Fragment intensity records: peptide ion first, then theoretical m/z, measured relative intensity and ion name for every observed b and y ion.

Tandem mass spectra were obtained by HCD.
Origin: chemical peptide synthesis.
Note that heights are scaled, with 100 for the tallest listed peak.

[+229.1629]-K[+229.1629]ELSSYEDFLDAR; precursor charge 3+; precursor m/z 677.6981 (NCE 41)
175.119 = 31 <y1>, 246.156 = 100 <y2>, 294.218 = 3 <b1++>
358.739 = 18 <b2++>, 361.183 = 3 <y3>, 415.281 = 7 <b3++>
458.797 = 10 <b4++>, 502.313 = 13 <b5++>, 583.845 = 7 <b6++>
587.428 = 2 <b1>, 621.336 = 19 <y5>, 648.366 = 10 <b7++>
705.879 = 51 <b8++>, 716.471 = 3 <b2>, 736.362 = 5 <y6>
779.414 = 5 <b9++>, 865.405 = 2 <y7>, 893.469 = 3 <b11++>
1028.468 = 1 <y8>, 1115.500 = 2 <y9>, 1202.532 = 2 <y10>
1315.616 = 1 <y11>, 1410.752 = 1 <b8>

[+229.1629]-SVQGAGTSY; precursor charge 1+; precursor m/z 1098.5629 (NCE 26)
317.202 = 12 <b1>, 416.271 = 48 <b2>, 544.329 = 98 <b3>
601.351 = 44 <b4>, 672.388 = 87 <b5>, 683.299 = 17 <y7>
729.409 = 50 <b6>, 782.368 = 8 <y8>, 830.457 = 100 <b7>
917.489 = 82 <b8>

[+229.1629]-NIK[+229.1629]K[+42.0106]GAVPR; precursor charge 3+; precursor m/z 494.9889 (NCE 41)
175.119 = 56 <y1>, 272.172 = 40 <y2>, 344.213 = 36 <b1>
371.240 = 5 <y3>, 407.781 = 24 <b3++>, 442.277 = 7 <y4>
457.297 = 14 <b2>, 492.834 = 13 <b4++>, 499.299 = 26 <y5>
513.835 = 17 <y7++>, 521.345 = 82 <b5++>, 556.863 = 100 <b6++>
570.377 = 16 <y8++>, 606.397 = 23 <b7++>, 669.404 = 18 <y6>
1026.662 = 5 <y7>

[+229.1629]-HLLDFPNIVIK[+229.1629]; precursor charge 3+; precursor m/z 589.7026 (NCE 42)
240.660 = 3 <b2++>, 297.202 = 5 <b3++>, 354.716 = 55 <b4++>
367.229 = 50 <b1>, 376.276 = 78 <y1>, 428.250 = 8 <b5++>
476.776 = 10 <b6++>, 480.313 = 40 <b2>, 489.360 = 100 <y2>
533.798 = 3 <b7++>, 588.428 = 50 <y3>, 593.397 = 16 <b3>
701.512 = 8 <y4>, 708.424 = 84 <b4>, 815.555 = 5 <y5>
855.493 = 28 <b5>, 912.608 = 2 <y6>, 1066.588 = 7 <b7>

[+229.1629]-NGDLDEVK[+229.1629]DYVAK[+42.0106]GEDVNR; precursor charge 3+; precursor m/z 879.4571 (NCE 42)
175.119 = 65 <y1>, 289.162 = 14 <y2>, 344.213 = 26 <b1>
388.230 = 100 <y3>, 503.257 = 25 <y4>, 515.270 = 2 <y9++>
516.262 = 77 <b3>, 629.346 = 10 <b4>, 632.300 = 3 <y5>
665.374 = 8 <b8++>, 689.321 = 18 <y6>, 722.888 = 52 <b9++>
744.373 = 55 <b5>, 804.419 = 18 <b10++>, 853.954 = 11 <b11++>
859.427 = 10 <y7>, 873.415 = 28 <b6>, 889.472 = 4 <b12++>
930.464 = 20 <y8>, 972.484 = 10 <b7>, 1029.532 = 11 <y9>
1174.605 = 4 <b17++>, 1192.596 = 29 <y10>, 1307.623 = 9 <y11>

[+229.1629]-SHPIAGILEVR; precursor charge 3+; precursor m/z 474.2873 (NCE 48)
175.119 = 36 <y1>, 227.634 = 9 <b2++>, 274.187 = 30 <y2>
276.161 = 2 <b3++>, 317.202 = 75 <b1>, 332.703 = 1 <b4++>
396.732 = 2 <b6++>, 403.230 = 4 <y3>, 454.261 = 100 <b2>
516.314 = 7 <y4>, 629.398 = 2 <y5>, 686.420 = 7 <y6>
757.457 = 15 <y7>, 870.541 = 3 <y8>

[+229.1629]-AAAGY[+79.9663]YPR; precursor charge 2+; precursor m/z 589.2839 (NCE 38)
175.119 = 93 <y1>, 272.172 = 56 <y2>, 301.207 = 88 <b1>
372.244 = 57 <b2>, 435.235 = 11 <y3>, 443.282 = 37 <b3>
500.303 = 63 <b4>, 678.265 = 4 <y4>, 735.286 = 27 <y5>
743.333 = 100 <b5>, 806.323 = 36 <y6>, 877.360 = 55 <y7>
906.396 = 69 <b6>

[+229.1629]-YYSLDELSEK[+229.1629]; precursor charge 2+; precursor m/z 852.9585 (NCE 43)
376.276 = 66 <y1>, 393.234 = 100 <b1>, 505.318 = 21 <y2>
556.297 = 37 <b2>, 592.350 = 32 <y3>, 643.329 = 33 <b3>
705.434 = 15 <y4>, 756.413 = 9 <b4>, 834.477 = 15 <y5>
871.440 = 48 <b5>, 949.504 = 7 <y6>, 1000.482 = 21 <b6>
1062.588 = 4 <y7>, 1113.567 = 6 <b7>, 1149.620 = 6 <y8>
1200.599 = 3 <b8>, 1312.683 = 5 <y9>, 1329.641 = 1 <b9>

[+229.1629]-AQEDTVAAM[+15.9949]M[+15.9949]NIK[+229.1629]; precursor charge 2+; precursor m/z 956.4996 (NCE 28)
301.207 = 31 <b1>, 376.276 = 74 <y1>, 429.266 = 25 <b2>
489.360 = 15 <y2>, 558.308 = 28 <b3>, 603.403 = 14 <y3>
673.335 = 100 <b4>, 750.438 = 7 <y4>, 774.383 = 24 <b5>
873.452 = 60 <b6>, 897.474 = 10 <y5>, 944.489 = 40 <b7>
968.511 = 17 <y6>, 1015.526 = 25 <b8>, 1039.548 = 21 <y7>
1138.616 = 4 <y8>, 1162.561 = 5 <b9>, 1239.664 = 18 <y9>
1354.691 = 3 <y10>, 1483.733 = 4 <y11>

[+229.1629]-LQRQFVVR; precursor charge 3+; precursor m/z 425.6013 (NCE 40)
175.119 = 100 <y1>, 274.187 = 24 <y2>, 314.211 = 16 <b3++>
343.254 = 40 <b1>, 373.256 = 25 <y3>, 378.240 = 22 <b4++>
402.746 = 2 <y6++>, 451.774 = 20 <b5++>, 466.775 = 5 <y7++>
471.313 = 23 <b2>, 501.308 = 7 <b6++>, 520.324 = 24 <y4>
627.414 = 7 <b3>, 648.383 = 16 <y5>, 902.541 = 3 <b5>

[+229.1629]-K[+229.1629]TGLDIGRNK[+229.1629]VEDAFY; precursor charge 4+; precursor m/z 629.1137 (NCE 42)
182.081 = 24 <y1>, 294.218 = 8 <b1++>, 329.150 = 12 <y2>
344.742 = 5 <b2++>, 373.252 = 8 <b3++>, 429.794 = 6 <b4++>
433.943 = 5 <b8+++>, 487.308 = 100 <b5++>, 543.850 = 9 <b6++>
572.361 = 12 <b7++>, 587.428 = 5 <b1>, 591.043 = 2 <b10+++>
650.411 = 3 <b8++>, 667.080 = 5 <b12+++>, 705.423 = 19 <b13+++>
707.433 = 8 <b9++>, 729.102 = 4 <b14+++>, 770.920 = 16 <y11++>
973.608 = 8 <b5>, 1100.583 = 7 <y7>

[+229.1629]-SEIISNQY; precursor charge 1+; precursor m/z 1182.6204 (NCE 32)
310.140 = 3 <y2>, 317.202 = 11 <b1>, 446.245 = 96 <b2>
559.329 = 100 <b3>, 672.413 = 57 <b4>, 759.445 = 22 <b5>
873.488 = 14 <b6>, 1001.547 = 6 <b7>

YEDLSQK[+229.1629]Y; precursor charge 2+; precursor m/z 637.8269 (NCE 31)
182.081 = 5 <y1>, 293.113 = 37 <b2>, 408.140 = 53 <b3>
539.339 = 43 <y2>, 547.290 = 14 <b7++>, 556.295 = 19 <y7++>
608.256 = 8 <b5>, 667.398 = 34 <y3>, 754.430 = 100 <y4>
867.514 = 22 <y5>, 982.541 = 63 <y6>

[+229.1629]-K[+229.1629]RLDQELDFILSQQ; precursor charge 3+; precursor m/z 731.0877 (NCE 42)
147.076 = 25 <y1>, 275.135 = 2 <y2>, 362.167 = 2 <y3>
372.268 = 2 <b2++>, 428.810 = 2 <b3++>, 486.324 = 31 <b4++>
550.353 = 3 <b5++>, 587.428 = 1 <b1>, 614.874 = 10 <b6++>
671.416 = 5 <b7++>, 728.930 = 100 <b8++>, 802.464 = 14 <b9++>
859.006 = 3 <b10++>, 971.640 = 2 <b4>, 1456.852 = 2 <b8>